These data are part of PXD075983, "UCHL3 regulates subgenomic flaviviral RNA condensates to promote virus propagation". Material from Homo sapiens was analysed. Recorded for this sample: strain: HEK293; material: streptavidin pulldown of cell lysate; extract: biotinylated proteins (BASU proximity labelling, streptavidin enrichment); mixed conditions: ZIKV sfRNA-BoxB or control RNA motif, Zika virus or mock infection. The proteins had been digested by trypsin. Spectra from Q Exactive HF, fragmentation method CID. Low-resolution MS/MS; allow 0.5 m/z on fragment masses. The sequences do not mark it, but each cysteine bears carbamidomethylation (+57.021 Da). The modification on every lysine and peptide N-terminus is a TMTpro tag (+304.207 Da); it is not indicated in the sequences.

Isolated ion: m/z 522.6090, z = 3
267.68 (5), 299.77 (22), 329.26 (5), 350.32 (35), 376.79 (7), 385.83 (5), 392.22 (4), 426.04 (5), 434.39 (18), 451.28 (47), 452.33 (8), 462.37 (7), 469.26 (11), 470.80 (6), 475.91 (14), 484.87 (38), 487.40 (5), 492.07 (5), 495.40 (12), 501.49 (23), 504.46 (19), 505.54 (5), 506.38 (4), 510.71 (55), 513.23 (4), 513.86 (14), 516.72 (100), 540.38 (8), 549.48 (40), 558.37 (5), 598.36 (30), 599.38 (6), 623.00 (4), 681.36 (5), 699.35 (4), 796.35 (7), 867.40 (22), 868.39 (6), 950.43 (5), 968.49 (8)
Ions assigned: precursor-H2O+++ = 516.72, y(1)+ = 451.28, b(7)-H2O++ = 549.48, b(6)++ = 484.87, y(3)++ = 350.32, y(2)+ = 598.36, y(2)++ = 299.77, b(5)+ = 867.40, b(5)++ or y(5)-H2O++ = 434.39, b(6)-H2O++ = 475.91, b(6)+ = 968.49, y(1)+ iso1 = 452.33, y(4)-H2O++ = 376.79, b(4)+ = 796.35, y(2)+ iso1 = 599.38, y(4)++ = 385.83, b(6)-H2O+ = 950.43, b(7)++ = 558.37, y(3)+ = 699.35
Candidates, best first:
1) NFDDATM[Oxidation]K 0.99
Modified residues: oxidation on M7; Elemental formula: C55[13C]14H110N12[15N]4O22S; Calculated monoisotopic mass: 1564.8052 Da; Mass error: -0.0 ppm; Matched intensity: 66%; Bonds covered: 4 of 7; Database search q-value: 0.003; Measured neutral mass: 1564.805 Da; Order not shown by the fragments: N1-D4